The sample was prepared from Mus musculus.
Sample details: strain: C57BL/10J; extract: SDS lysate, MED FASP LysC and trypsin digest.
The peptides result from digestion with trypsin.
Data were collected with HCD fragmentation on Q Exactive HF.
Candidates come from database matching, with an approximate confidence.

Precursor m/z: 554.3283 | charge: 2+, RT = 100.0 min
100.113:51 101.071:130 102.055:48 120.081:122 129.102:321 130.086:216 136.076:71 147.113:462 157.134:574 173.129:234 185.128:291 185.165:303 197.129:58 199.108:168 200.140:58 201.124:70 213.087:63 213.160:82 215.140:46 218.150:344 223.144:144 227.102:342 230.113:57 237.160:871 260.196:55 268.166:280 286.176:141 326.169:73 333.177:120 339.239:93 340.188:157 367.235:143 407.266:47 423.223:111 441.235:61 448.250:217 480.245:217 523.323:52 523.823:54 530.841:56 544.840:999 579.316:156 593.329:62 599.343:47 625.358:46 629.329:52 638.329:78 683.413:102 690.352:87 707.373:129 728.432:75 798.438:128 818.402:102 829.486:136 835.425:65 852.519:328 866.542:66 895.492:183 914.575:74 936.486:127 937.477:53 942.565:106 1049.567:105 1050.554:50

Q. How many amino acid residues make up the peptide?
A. Residue count: 9.

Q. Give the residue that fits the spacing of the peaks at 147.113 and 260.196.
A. Observed difference: 113.083. Matching residue: leucine or isoleucine (L/I). Residue mass: 113.084.

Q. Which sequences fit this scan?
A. LVPDLYFLK
Est. probability: 99%
Other contenders: -

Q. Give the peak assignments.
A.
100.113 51 none
101.071 130 none
102.055 48 none
120.081 122 imm. F
129.102 321 y1-H2O
130.086 216 y1-NH3
136.076 71 imm. Y
147.113 462 y1
157.134 574 none
173.129 234 none
185.128 291 none
185.165 303 a2
197.129 58 none
199.108 168 none
200.140 58 none
201.124 70 none
213.087 63 none
213.160 82 b2
215.140 46 none
218.150 344 none
223.144 144 none
227.102 342 none
230.113 57 none
237.160 871 none
260.196 55 y2
268.166 280 none
286.176 141 none
326.169 73 none
333.177 120 none
339.239 93 none
340.188 157 none
367.235 143 none
407.266 47 y3
423.223 111 none
441.235 61 none
448.250 217 y7 2+
480.245 217 none
523.323 52 none
523.823 54 none
530.841 56 none
544.840 999 none
579.316 156 none
593.329 62 none
599.343 47 none
625.358 46 none
629.329 52 none
638.329 78 none
683.413 102 y5
690.352 87 none
707.373 129 none
728.432 75 none
798.438 128 y6
818.402 102 none
829.486 136 none
835.425 65 none
852.519 328 none
866.542 66 none
895.492 183 y7
914.575 74 none
936.486 127 none
937.477 53 none
942.565 106 none
1049.567 105 none
1050.554 50 none